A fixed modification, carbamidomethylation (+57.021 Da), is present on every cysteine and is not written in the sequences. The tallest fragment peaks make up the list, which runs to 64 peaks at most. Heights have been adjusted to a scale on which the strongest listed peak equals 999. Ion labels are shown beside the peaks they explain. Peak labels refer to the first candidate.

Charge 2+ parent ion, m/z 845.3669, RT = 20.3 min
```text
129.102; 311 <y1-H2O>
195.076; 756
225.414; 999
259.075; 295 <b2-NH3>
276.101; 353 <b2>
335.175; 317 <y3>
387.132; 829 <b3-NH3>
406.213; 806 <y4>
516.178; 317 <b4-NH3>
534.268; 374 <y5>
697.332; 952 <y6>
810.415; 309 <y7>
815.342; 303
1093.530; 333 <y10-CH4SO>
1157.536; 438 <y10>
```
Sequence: QM[Oxidation]QEAEM[Oxidation]IYQAGMK (99%)
Modifications: oxidation on M2 and oxidation on M7
Chemical formula: C69H112N18O25S3
Precursor error: -0.9 ppm
Explained intensity: 73%
Protein match: Protein sel-1 homolog 1 (Sel1l, Q9Z2G6)
Measured neutral mass: 1688.719 Da
Residues whose order the peaks leave open: Q1-M2, Q3-E4, A5-M7, G12-K14

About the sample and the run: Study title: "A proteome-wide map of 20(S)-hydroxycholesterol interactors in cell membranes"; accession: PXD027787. Sample origin: Mus musculus. The protease here was trypsin. Acquired with HCD fragmentation.